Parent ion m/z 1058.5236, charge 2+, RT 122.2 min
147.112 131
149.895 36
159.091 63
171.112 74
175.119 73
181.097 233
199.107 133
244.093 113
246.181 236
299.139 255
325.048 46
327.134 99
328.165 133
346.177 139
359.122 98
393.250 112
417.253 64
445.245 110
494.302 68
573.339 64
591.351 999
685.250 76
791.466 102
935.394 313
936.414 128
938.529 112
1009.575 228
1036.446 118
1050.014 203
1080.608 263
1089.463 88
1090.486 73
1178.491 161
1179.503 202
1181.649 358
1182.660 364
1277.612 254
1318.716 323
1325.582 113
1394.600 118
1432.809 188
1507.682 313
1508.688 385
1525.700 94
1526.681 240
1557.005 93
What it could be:
1) YYNEDLHTAAFSLPTFVK, probability 99%
Monoisotopic mass: 2115.0313 Da | Precursor mass error: +0.6 ppm | Matched intensity: 80% | From protein: S-adenosylmethionine decarboxylase proenzyme (speE, Q6MHD4)
Peak labels:
y1	147.112
PT-CO internal	171.112
PT-H2O internal	181.097
PT internal	199.107
NE internal	244.093
y2	246.181
a2	299.139
b2	327.134
PTF-H2O internal	328.165
PTF internal	346.177
NED internal	359.122
y3	393.250
FSLP internal	445.245
y4	494.302
y5-H2O	573.339
y5	591.351
b5	685.250
y7	791.466
b7	935.394
y8	938.529
y9	1009.575
b8	1036.446
precursor-NH3²⁺	1050.014
y10	1080.608
b9-H2O	1089.463
y11	1181.649
y11 13C	1182.660
y12	1318.716
b11	1325.582
b12-H2O	1394.600
b13-H2O	1507.682
b13-NH3	1508.688
b13	1525.700

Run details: The study tests whether the histone-fold protein Bd0055 is an abundant chromatin component in the predatory bacterium Bdellovibrio bacteriovorus. Label-free proteomics was done on whole cell extracts of attack-phase cells and on sucrose-gradient fractions (soluble top fraction versus nucleoid fraction) to measure protein abundance and nucleoid enrichment. This deposit holds whole cell extract runs and top-fraction runs, each in duplicate. Experimental condition: organism: Bdellovibrio bacteriovorus; material: cells; extract: whole cell extract; method: Q Exactive, HCD, 120 min gradient. The protease used was trypsin. Fragmentation used: HCD.